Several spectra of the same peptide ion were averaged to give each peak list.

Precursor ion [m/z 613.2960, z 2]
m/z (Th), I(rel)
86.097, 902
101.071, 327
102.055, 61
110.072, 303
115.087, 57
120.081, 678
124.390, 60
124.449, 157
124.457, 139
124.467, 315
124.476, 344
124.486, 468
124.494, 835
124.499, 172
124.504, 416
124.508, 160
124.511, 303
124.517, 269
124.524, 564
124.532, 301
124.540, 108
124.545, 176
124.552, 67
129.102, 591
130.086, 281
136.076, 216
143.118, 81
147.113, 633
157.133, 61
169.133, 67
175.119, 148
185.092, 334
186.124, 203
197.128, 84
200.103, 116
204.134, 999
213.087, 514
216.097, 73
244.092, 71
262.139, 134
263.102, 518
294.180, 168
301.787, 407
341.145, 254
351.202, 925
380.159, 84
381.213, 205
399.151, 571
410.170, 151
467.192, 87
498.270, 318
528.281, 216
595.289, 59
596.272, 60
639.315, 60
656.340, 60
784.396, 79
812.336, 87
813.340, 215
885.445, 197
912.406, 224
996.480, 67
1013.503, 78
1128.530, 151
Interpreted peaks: 147.113 (y1), 294.180 (y2), 381.213 (y3), 528.281 (y4), 656.340 (y5), 784.396 (y6), 885.445 (y7), 1013.503 (y8), 1128.530 (y9), 213.087 (b2), 341.145 (b3), 129.102 (y1-H2O), 130.086 (y1-NH3), 639.315 (y5-NH3), 996.480 (y8-NH3), 185.092 (a2), 101.071 (imm Q), 120.081 (imm F)
Best candidate: PDQTQQFSFK, probability 99%
PTMs: none | Formula: C55H80N14O18 | Theoretical neutral mass: 1224.5775 Da | Share of listed intensity explained: 29% | Species: Escherichia coli | Order not fixed by the main ion series: none

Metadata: Source species: Escherichia coli. Acquired with HCD fragmentation.